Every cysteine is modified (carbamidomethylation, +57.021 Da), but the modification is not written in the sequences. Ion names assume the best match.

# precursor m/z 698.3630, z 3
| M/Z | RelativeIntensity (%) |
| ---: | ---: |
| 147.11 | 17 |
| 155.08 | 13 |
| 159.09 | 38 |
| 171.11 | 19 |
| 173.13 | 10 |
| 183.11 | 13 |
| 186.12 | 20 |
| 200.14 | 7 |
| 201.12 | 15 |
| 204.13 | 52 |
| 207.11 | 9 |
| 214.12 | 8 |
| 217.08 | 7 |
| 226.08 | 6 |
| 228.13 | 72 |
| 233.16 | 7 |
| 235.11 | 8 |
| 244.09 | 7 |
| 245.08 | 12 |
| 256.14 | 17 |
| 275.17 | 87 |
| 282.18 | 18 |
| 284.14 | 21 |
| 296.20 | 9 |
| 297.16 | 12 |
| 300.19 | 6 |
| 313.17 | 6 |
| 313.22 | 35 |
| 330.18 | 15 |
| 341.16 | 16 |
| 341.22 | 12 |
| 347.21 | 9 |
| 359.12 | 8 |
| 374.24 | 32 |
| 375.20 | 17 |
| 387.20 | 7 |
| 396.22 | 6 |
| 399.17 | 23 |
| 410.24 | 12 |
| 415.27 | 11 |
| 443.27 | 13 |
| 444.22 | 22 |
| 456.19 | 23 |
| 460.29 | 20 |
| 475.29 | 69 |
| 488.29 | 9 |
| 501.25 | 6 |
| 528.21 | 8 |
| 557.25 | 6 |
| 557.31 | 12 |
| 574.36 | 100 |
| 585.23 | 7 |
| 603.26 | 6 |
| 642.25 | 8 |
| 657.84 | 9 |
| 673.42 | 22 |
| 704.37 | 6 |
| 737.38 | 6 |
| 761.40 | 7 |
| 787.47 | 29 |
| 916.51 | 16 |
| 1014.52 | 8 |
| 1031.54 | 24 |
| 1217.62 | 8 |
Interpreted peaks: 147.11 is y1 +K, 204.13 is y2 +G, 275.17 is y3 +A, 374.24 is y4 +V, 475.29 is y5 +T, 574.36 is y6 +V, 673.42 is y7 +V, 787.47 is y8 +N, 916.51 is y9 +E, 1031.54 is y10 +D, 1217.62 is y11 +W, 657.84 is y12++ +P, 171.11 is b2 +LG, 228.13 is b3 +G, 341.22 is b4 +L, 488.29 is b5 +F, 186.12 is y2-H2O, 1014.52 is y10-NH3, 557.31 is b6-H2O, 704.37 is b7-H2O, 761.40 is b8-H2O, 200.14 is a3, 313.22 is a4, 460.29 is a5, 155.08 is internal GP, 173.13 is internal VT-CO, 183.11 is internal VT-H2O, 201.12 is internal VT, 207.11 is internal FS-CO, 214.12 is internal NV, 217.08 is internal DE-CO, 226.08 is internal EN-H2O, 235.11 is internal FS, 244.09 is internal EN, 245.08 is internal DE, 256.14 is internal PW-CO, 282.18 is internal VVT-H2O, 284.14 is internal PW, 300.19 is internal VVT, 341.16 is internal GPW, 359.12 is internal DEN, 375.20 is internal GGLF, 399.17 is internal PWD, 456.19 is internal GPWD, 528.21 is internal PWDE, 642.25 is internal PWDEN, 159.09 is imm. W
Best match: LGGLFSFGPWDENVVTVAGK
Reliability: 99%
Close rivals: nothing close
Modified residues: none
Theoretical neutral mass: 2092.0629 Da
Precursor mass error: +2.0 ppm
Bonds covered: 16 of 19
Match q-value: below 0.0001
Protein match: Exported protein (VSAL_I0373, B6ELJ6)
Precursor neutral mass: 2092.067 Da
Order not fixed by the main ion series: L1-G2, S6-G8

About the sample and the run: Sample organism: Aliivibrio salmonicida LFI1238. Experimental condition: strain: LFI1238; medium: minimal medium with 1% beta-chitin as sole carbon source; time: mid-exponential phase. Enzymatic digestion was performed using trypsin. Fragmentation was carried out by HCD, with Q Exactive as the instrument.